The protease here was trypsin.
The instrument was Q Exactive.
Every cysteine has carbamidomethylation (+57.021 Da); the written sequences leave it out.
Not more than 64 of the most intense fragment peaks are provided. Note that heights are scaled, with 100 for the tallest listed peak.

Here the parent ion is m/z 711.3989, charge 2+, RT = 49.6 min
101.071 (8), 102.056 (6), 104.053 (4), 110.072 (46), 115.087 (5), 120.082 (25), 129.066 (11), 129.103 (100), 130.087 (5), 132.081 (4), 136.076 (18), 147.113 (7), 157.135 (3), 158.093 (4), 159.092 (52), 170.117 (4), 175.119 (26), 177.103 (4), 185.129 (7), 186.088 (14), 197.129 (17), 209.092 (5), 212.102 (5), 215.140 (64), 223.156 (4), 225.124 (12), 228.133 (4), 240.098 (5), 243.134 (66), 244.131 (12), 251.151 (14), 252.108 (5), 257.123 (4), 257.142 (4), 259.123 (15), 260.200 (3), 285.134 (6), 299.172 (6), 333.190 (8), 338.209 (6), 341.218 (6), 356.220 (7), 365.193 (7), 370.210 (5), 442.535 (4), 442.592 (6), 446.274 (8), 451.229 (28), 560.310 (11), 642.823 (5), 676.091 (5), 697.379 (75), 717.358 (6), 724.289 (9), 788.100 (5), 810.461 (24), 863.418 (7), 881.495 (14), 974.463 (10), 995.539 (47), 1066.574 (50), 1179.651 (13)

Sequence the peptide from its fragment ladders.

Precursor at m/z 711.3989 and 2+, hence neutral mass 1420.783 Da.

From a start of water plus a proton (19.018), the y ions read from the C-terminal end:
y1 175.119: +156.101 = R
y3 333.190: +158.071 = a gap (could be A + S, or G + T, in either order)
y4 446.274: +113.084 = L/I
y5 560.310: +114.036 = N
y6 697.379: +137.069 = H
y7 810.461: +113.082 = L/I
y8 881.495: +71.034 = A
y9 995.539: +114.044 = N
y10 1066.574: +71.035 = A
y11 1179.651: +113.077 = L/I
From the last y ion to the whole peptide (MH+): 242.14 = a gap (could be E + L/I, or K + N, in either order)

Series: b; read from: N-terminus; start: a proton (1.007):
b2 243.134: +242.127 = a gap (could be E + L/I, or K + N, in either order)
b3 356.220: +113.086 = L/I

Sequence with mass gaps: (242.127 Da)LANALHNL(158.071 Da)R. Read L as L or I.

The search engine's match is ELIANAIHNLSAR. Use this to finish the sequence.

242.127 Da is EL, whose residues add up to 242.127.
158.071 Da is SA, whose residues add up to 158.069.
The whole peptide comes to 1420.779 Da, against 1420.783 measured.

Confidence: 0.99
Labelled peaks:
a1 102.056
immonium H 110.072
IA-CO internal 157.135
y1-NH3 158.093
y1 175.119
IA internal 185.129
AN internal 186.088
a2 215.140
IH-CO internal 223.156
b2-H2O 225.124
NL internal 228.133
b2 243.134
IH internal 251.151
HN internal 252.108
ANA internal 257.123
IAN internal 299.172
y3 333.190
b3-H2O 338.209
b3 356.220
IHN internal 365.193
IANA internal 370.210
y4 446.274
y5 560.310
y6 697.379
y7 810.461
y8 881.495
y9 995.539
y10 1066.574
y11 1179.651